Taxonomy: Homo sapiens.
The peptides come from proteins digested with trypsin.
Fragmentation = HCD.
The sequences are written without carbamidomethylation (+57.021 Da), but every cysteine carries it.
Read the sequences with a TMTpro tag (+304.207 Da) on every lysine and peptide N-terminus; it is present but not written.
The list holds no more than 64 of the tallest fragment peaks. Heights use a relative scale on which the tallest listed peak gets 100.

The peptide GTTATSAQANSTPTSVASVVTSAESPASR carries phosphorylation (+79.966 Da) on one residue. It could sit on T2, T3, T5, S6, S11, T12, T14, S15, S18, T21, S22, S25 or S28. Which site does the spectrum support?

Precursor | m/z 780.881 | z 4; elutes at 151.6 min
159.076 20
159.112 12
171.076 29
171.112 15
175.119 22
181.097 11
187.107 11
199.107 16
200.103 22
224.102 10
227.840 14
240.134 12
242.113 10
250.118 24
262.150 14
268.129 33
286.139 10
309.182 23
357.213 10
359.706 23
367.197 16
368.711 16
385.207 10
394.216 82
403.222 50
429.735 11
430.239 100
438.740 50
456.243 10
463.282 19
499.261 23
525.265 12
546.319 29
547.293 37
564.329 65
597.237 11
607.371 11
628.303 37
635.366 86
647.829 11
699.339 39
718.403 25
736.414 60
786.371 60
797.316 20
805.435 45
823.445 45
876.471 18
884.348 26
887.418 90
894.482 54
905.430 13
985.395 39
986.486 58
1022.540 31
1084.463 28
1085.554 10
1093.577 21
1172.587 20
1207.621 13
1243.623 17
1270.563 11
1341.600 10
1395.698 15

Assigned site S25: GTTATSAQANSTPTSVASVVTSAES(+79.97)PASR. The fragment evidence, y5+ at 597.237 and y7+ at 797.316, agrees with S25 but not with S22. Judged by y2+ at 262.150 and y4+ at 430.239, the fit is to S25 and not to S28. Looking at y5+ at 597.237, y7+ at 797.316 and y8+ at 884.348, the match is with S25, not with T21.

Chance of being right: 99%
Identified fragments: 159.076 [int. SA] | 159.112 [int. SV-CO] | 171.112 [int. VA] | 175.119 [y1+] | 181.097 [int. TP-H2O] | 187.107 [int. SV] | 199.107 [int. TP] | 200.103 [int. AQ] | 262.150 [y2+] | 268.129 [int. STP-H2O] | 286.139 [int. STP] | 357.213 [int. VASV] | 385.207 [int. PTSV] | 430.239 [y4+] | 456.243 [int. PTSVA] | 463.282 [b2+] | 499.261 [y5-H3PO4+] | 546.319 [b3-H2O+] | 564.329 [b3+] | 597.237 [y5+] | 607.371 [a4+] | 628.303 [y6-H3PO4+] | 635.366 [b4+] | 699.339 [y7-H3PO4+] | 718.403 [b5-H2O+] | 736.414 [b5+] | 786.371 [y8-H3PO4+] | 797.316 [y7+] | 805.435 [b6-H2O+] | 823.445 [b6+] | 876.471 [b7-H2O+] | 884.348 [y8+] | 887.418 [y9-H3PO4+] | 894.482 [b7+] | 985.395 [y9+] | 986.486 [y10-H3PO4+] | 1022.540 [b8+] | 1084.463 [y10+] | 1085.554 [y11-H3PO4+] | 1093.577 [b9+] | 1172.587 [y12-H3PO4+] | 1207.621 [b10+] | 1243.623 [y13-H3PO4+] | 1270.563 [y12+] | 1341.600 [y13+] | 1395.698 [b12+]